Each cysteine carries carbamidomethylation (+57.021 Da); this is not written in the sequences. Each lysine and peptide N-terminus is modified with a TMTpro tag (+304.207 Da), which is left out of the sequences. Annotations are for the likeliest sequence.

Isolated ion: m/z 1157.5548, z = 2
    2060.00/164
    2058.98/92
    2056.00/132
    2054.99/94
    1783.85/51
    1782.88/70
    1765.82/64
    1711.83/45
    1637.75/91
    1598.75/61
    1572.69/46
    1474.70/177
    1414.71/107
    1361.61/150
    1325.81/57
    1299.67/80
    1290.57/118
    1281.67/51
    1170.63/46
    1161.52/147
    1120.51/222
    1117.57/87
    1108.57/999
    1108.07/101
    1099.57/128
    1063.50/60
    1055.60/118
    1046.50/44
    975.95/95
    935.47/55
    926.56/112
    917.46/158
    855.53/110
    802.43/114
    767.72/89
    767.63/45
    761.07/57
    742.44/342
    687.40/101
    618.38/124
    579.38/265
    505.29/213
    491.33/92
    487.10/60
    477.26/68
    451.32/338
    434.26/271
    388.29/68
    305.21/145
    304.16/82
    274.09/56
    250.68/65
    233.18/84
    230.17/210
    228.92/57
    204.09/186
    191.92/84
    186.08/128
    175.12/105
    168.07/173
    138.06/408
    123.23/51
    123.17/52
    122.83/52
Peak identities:
m/z 451.32: y(1) +K
m/z 579.38: y(2) +Q
m/z 742.44: y(3) +Y
m/z 855.53: y(4) +L
m/z 926.56: y(5) +A
m/z 1055.60: y(6) +E
m/z 1170.63: y(7) +D
m/z 1299.67: y(8) +E
m/z 1414.71: y(9) +D
m/z 434.26: b(1) +E
m/z 505.29: b(2) +A
m/z 618.38: b(3) +I
m/z 1281.67: y(8)-H2O
m/z 1598.75: y(11)-H3PO4
m/z 1711.83: y(12)-H3PO4
m/z 1782.88: y(13)-H3PO4
m/z 687.40: b(4)-H3PO4
m/z 802.43: b(5)-H3PO4
m/z 917.46: b(6)-H3PO4
m/z 1046.50: b(7)-H3PO4
m/z 1161.52: b(8)-H3PO4
m/z 1290.57: b(9)-H3PO4
m/z 1361.61: b(10)-H3PO4
m/z 1637.75: b(12)-H3PO4
m/z 1765.82: b(13)-H3PO4
m/z 1108.57: precursor-H3PO4²⁺
m/z 305.21: whole tag
Possible identities:
1) EAIS(ph)DDEDEALYQK - 99%
Backbone bonds with an ion: 12 of 13 | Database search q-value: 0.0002

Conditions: Sample species: Mus musculus. Experimental condition: material: whole brain; time: postnatal day 21; extract: phosphopeptide immunoaffinity enrichment. Enzyme used for proteolysis: trypsin. Data were collected with HCD fragmentation on Orbitrap Fusion.